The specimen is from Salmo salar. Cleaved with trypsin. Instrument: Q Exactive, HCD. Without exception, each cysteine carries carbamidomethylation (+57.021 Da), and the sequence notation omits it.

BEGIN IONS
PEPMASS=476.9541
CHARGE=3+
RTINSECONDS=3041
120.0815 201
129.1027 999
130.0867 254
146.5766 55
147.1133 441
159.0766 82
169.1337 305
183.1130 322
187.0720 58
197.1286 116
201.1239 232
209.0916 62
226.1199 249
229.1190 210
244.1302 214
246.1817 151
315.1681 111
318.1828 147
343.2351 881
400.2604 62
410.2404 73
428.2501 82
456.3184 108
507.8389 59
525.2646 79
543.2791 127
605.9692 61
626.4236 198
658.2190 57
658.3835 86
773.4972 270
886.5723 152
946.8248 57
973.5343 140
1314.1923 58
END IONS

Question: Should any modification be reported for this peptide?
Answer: None.

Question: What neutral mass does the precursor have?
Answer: The calculation (m/z − 1.00728) × 3 returns 1427.840 Da.

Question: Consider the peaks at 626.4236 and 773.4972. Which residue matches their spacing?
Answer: Spacing 147.0736 -> phenylalanine (F), residue mass 147.0684.

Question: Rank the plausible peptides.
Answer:
#1 LDADKIFGLLPVK	99%

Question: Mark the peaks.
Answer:
120.0815  F immonium
129.1027  y1-H2O
130.0867  y1-NH3
147.1133  y1
159.0766  internal-DA-CO
169.1337  internal-PV-CO
187.0720  internal-DA
197.1286  internal-PV
201.1239  a2
229.1190  b2
244.1302  internal-DK
246.1817  y2
315.1681  internal-ADK
318.1828  internal-IFG
343.2351  y3
428.2501  internal-ADKI
456.3184  y4
507.8389  y9 2+
525.2646  b5-H2O
543.2791  b5
626.4236  y6
658.3835  y12 2+
773.4972  y7
886.5723  y8
973.5343  b9